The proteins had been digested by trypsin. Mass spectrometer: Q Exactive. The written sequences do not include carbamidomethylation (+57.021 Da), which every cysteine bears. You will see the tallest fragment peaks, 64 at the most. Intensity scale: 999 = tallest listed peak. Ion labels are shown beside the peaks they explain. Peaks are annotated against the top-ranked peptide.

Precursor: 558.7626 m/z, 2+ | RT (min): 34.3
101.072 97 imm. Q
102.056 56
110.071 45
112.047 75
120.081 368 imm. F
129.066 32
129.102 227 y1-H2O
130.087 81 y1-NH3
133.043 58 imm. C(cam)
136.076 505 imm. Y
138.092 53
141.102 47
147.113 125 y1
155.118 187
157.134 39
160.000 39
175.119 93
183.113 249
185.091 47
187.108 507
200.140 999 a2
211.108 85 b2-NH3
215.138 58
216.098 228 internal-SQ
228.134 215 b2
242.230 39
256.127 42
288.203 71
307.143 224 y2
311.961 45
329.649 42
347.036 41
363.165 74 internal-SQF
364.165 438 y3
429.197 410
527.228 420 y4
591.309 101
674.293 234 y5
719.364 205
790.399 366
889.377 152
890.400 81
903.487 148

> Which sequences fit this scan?
NLSQFYGCK
ID confidence: very high
Close rivals: none

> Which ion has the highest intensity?
Ion: a2. m/z: 200.140. Corresponds to the first 2 residues (NL), charge 1+, minus CO.

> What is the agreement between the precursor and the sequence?
Calculated m/z: 558.7608; error: +3.3 ppm.

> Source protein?
Large ribosomal subunit protein uL4 (rplD, S6A981, Treponema pedis), residues 179 to 187.

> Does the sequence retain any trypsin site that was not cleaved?
Zero.